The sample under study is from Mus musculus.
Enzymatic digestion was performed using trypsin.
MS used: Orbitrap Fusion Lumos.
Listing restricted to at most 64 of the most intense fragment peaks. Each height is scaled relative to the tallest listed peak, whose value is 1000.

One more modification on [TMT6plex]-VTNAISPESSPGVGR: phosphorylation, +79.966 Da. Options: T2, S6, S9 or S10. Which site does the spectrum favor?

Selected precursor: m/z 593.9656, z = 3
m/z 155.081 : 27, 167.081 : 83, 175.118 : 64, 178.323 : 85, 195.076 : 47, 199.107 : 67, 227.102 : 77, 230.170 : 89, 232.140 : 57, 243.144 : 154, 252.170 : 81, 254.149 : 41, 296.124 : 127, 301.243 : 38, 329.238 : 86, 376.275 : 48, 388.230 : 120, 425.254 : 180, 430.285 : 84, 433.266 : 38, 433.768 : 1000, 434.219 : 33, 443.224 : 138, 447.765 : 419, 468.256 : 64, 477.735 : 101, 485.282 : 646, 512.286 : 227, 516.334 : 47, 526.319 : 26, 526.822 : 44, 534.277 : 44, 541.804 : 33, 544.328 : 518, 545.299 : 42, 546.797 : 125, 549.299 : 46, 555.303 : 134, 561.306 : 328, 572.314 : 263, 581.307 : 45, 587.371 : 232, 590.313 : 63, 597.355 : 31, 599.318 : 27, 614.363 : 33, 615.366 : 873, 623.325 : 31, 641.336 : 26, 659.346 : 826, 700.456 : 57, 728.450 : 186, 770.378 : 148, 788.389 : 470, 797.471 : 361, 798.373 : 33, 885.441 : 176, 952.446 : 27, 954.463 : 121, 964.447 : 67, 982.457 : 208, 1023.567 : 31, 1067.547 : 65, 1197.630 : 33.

For y7 at 659.346, y8 at 788.389 and y9 at 885.441, S6 gives a match and placement on S9 gives none. There is a fit between b3 at 544.328, b4 at 615.366 and b5 at 728.450 and S6, and none between b3 at 544.328, b4 at 615.366 and b5 at 728.450 and T2. Ion evidence (y6 at 572.314, y7 at 659.346 and y8 at 788.389) fits S6, not S10. Position of the modification: S6. Written out: [TMT6plex]-VTNAIS[Phospho]PESSPGVGR.

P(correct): 0.99
Peak annotations:
y1 +R: 175.118
y2 +G: 232.140
y4 +GV: 388.230
y5 +P: 485.282
y5^2+: 243.144
y6 +S: 572.314
y7 +S: 659.346
y8 +E: 788.389
y9 +P: 885.441
y9^2+: 443.224
b1 +[TMT6plex]-V: 329.238
b2 +T: 430.285
b3 +N: 544.328
b4 +A: 615.366
b5 +I: 728.450
y5-NH3: 468.256
y7-H2O: 641.336
y8-H2O: 770.378
y9-H2O^2+: 434.219
y10-H3PO4: 954.463
y10-H3PO4^2+: 477.735
y11-H3PO4: 1067.547
y11-H3PO4^2+: 534.277
b3-H2O: 526.319
b4-H2O: 597.355
b6-H3PO4: 797.471
b8-H3PO4: 1023.567
b10-H3PO4: 1197.630
a1: 301.243
a3: 516.334
a4: 587.371
a5: 700.456
p-H3PO4^3+: 561.306
internal-PG: 155.081
internal-PE-CO: 199.107
internal-PE: 227.102
internal-PGV: 254.149
cleaved tag: 230.170